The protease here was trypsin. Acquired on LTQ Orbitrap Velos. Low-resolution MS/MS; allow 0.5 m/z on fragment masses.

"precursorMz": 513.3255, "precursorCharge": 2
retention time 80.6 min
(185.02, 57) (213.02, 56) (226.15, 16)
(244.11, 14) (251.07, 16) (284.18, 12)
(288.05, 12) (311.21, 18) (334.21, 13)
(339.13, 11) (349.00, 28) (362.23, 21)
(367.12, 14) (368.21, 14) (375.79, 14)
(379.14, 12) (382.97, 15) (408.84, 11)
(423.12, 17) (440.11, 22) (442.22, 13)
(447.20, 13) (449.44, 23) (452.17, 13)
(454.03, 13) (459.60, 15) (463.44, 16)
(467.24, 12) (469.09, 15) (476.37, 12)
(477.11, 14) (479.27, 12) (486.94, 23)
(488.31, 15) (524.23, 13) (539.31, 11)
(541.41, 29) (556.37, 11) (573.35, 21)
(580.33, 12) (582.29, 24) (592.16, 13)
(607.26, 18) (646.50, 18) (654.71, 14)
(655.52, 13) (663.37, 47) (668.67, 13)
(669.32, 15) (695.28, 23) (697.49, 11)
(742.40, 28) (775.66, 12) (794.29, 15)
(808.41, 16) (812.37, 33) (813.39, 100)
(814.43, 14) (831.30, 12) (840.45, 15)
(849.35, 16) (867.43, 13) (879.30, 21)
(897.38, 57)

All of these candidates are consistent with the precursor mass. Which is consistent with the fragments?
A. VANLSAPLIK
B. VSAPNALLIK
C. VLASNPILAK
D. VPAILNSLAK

C, namely VLASNPILAK. The b and y ion matches total 4 for A, 3 for B, 11 for C and 4 for D.

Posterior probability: 0.99
Marked peaks:
* 813.39 = y8
* 185.02 = a2
* 213.02 = b2
* 541.41 = y5
* 742.40 = y7
* 582.29 = b6
* 695.28 = b7
* 879.30 = b9
* 808.41 = b8
* 814.43 = y8 isotope
* 284.18 = b3
* 467.24 = b5-H2O